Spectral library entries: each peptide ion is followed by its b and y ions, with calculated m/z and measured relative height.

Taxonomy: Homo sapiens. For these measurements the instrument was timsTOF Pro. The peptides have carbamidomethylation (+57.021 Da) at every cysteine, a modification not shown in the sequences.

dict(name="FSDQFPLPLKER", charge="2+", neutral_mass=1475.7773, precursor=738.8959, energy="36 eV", data=[(478.193,100,"b4"),(642.393,85,"y5"),(835.398,64,"b7"),(999.599,59,"y8"),(852.530,57,"y7"),(350.135,46,"b3"),(625.262,36,"b5"),(722.314,33,"b6"),(755.477,29,"y6")])

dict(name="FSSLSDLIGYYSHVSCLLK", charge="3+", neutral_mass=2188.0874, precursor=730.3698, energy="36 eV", data=[(553.787,100,"y9^2"),(663.829,97,"y11^2"),(776.913,92,"y13^2"),(720.371,90,"y12^2"),(856.471,80,"y7"),(877.943,80,"y15^2"),(834.427,79,"y14^2"),(1106.566,77,"y9"),(934.485,61,"y16^2"),(719.412,43,"y6"),(1269.630,38,"y10"),(978.001,36,"y17^2"),(522.256,33,"b5"),(620.344,21,"y5"),(965.456,20,"b17^2"),(373.281,18,"y3"),(750.367,18,"b7"),(1326.651,16,"y11")])

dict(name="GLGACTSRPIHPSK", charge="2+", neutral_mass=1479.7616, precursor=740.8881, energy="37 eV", data=[(331.198,100,"y3"),(1150.579,76,"b11"),(803.383,61,"b8"),(299.171,58,"b4"),(234.145,37,"y2"),(468.257,33,"y4"),(678.393,30,"y6"),(1013.520,26,"b10"),(1310.663,13,"y12"),(1022.574,12,"y9")])

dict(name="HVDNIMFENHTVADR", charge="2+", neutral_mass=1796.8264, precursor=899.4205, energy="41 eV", data=[(579.289,100,"b5"),(561.299,92,"y5"),(237.135,90,"b2"),(361.183,77,"y3"),(460.251,59,"y4"),(290.146,58,"y2"),(812.401,54,"y7"),(986.440,54,"b8"),(941.444,44,"y8"),(352.162,40,"b3"),(1219.552,38,"y10"),(1088.512,31,"y9"),(466.204,27,"b4"),(710.329,25,"b6"),(1623.722,24,"b14"),(1332.636,23,"y11"),(1561.706,21,"y13"),(857.397,11,"b7"),(698.358,10,"y6")])

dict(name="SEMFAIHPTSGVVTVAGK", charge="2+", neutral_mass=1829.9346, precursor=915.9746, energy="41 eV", data=[(566.228,100,"b5"),(918.525,84,"y10"),(574.356,76,"y6"),(217.082,70,"b2"),(495.191,47,"b4"),(679.312,39,"b6"),(1556.778,36,"b15"),(348.122,34,"b3"),(816.371,33,"b7"),(1015.578,29,"y11"),(673.424,16,"y7"),(1152.637,14,"y12")])

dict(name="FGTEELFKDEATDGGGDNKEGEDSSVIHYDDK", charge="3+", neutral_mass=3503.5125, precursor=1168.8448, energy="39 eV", data=[(1063.505,100,"y9"),(790.373,54,"y6"),(540.230,48,"y4"),(1164.001,43,"b22^2"),(677.289,34,"y5"),(677.314,18,"b6"),(1219.515,18,"y23^2")])

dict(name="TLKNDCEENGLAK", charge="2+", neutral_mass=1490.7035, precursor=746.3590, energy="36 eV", data=[(502.298,100,"y5"),(218.150,93,"y2"),(331.234,93,"y3"),(1035.441,56,"y9"),(1149.484,56,"y10"),(343.234,52,"b3"),(861.377,52,"b7"),(388.255,51,"y4"),(1161.484,51,"b10"),(572.304,49,"b5"),(990.420,48,"b8"),(760.384,38,"y7"),(920.414,34,"y8"),(1277.579,32,"y11"),(631.341,27,"y6"),(457.277,14,"b4"),(1104.463,14,"b9")])

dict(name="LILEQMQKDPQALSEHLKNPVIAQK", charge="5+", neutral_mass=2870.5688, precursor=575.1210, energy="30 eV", data=[(655.414,100,"y6"),(346.208,96,"y3"),(459.293,93,"y4"),(944.518,90,"y17^2"),(227.175,81,"b2"),(275.171,81,"y2"),(897.552,81,"y8"),(1008.565,71,"y18^2"),(558.361,65,"y5"),(574.351,65,"y10^2"),(1010.636,65,"y9"),(662.850,64,"b11^2"),(340.259,61,"b3"),(769.457,58,"y7"),(682.388,35,"y12^2"),(738.930,15,"y13^2"),(774.449,14,"y14^2")])

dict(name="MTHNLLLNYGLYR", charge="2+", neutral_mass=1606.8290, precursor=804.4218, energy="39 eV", data=[(484.197,100,"b4"),(898.478,99,"y7"),(785.394,93,"y6"),(671.351,88,"y5"),(597.281,81,"b5"),(508.288,61,"y4"),(370.154,54,"b3"),(1238.689,50,"y10"),(1011.562,44,"y8"),(451.266,39,"y3"),(710.365,32,"b6"),(1433.725,24,"b12"),(1124.646,20,"y9"),(338.182,20,"y2"),(823.449,9,"b7"),(1100.556,9,"b9"),(937.492,8,"b8"),(1375.748,8,"y11")])

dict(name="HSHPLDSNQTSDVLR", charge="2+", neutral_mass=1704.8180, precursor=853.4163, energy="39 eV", data=[(225.098,100,"b2"),(589.330,74,"y5"),(1134.539,73,"y10"),(932.480,69,"y8"),(1344.675,48,"y12"),(362.157,42,"b3"),(687.321,38,"b6"),(387.271,37,"y3"),(1019.512,29,"y9"),(818.437,14,"y7")])

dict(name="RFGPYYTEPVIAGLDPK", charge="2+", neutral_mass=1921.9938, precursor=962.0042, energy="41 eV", data=[(244.166,100,"y2"),(600.335,33,"y6"),(529.298,26,"y5"),(1679.843,24,"b15"),(909.540,21,"y9"),(621.314,18,"b5"),(304.177,17,"b2"),(713.419,14,"y7"),(359.193,14,"y3"),(472.277,10,"y4"),(1014.468,9,"b8"),(1323.673,4,"b11")])

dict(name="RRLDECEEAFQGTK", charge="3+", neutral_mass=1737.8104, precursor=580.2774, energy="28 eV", data=[(653.796,100,"b10^2"),(746.336,72,"b12^2"),(271.164,60,"b4^2"),(580.262,60,"b9^2"),(480.222,59,"b7^2"),(305.182,55,"y3"),(717.825,53,"b11^2"),(651.346,49,"y6"),(248.160,47,"y2"),(796.860,46,"b13^2"),(544.743,43,"b8^2"),(580.309,39,"y5"),(780.389,32,"y7"),(415.701,24,"b6^2"),(909.431,20,"y8"),(1198.505,19,"y10"),(433.241,18,"y4"),(541.320,9,"b4")])